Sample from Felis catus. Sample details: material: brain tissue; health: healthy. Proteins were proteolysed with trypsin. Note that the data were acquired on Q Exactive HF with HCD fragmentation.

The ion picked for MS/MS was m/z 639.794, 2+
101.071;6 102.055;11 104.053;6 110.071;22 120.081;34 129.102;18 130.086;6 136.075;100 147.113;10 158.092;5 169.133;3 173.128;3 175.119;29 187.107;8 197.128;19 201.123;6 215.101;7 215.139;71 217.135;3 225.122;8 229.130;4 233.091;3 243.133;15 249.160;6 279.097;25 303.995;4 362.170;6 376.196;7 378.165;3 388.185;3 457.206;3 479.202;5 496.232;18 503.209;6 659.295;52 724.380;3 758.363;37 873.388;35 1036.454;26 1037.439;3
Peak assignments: a1 at 102.055 | F immonium at 120.081 | Y immonium at 136.075 | y1-NH3 at 158.092 | y1 at 175.119 | int(DV-CO) at 187.107 | int(DV) at 215.101 | a2 at 215.139 | b2-H2O at 225.122 | y2-NH3 at 229.130 | b2 at 243.133 | int(YD) at 279.097 | y3-NH3 at 376.196 | int(YDV) at 378.165 | b3-H2O at 388.185 | y4-NH3 at 479.202 | y4 at 496.232 | b4-H2O at 503.209 | y5 at 659.295 | y6 at 758.363 | y7 at 873.388 | y8 at 1036.454
Proposed peptide: ELYDVYCFAR (very strong)
Modified residues: none; Cleavages seen: 6 of 9; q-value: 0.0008; Protein: Neurocan (NCAN, A0ABI8A9A3); Residues: 263-272; Species: Felis catus; Order not shown by the fragments: E1-L2, C7-A9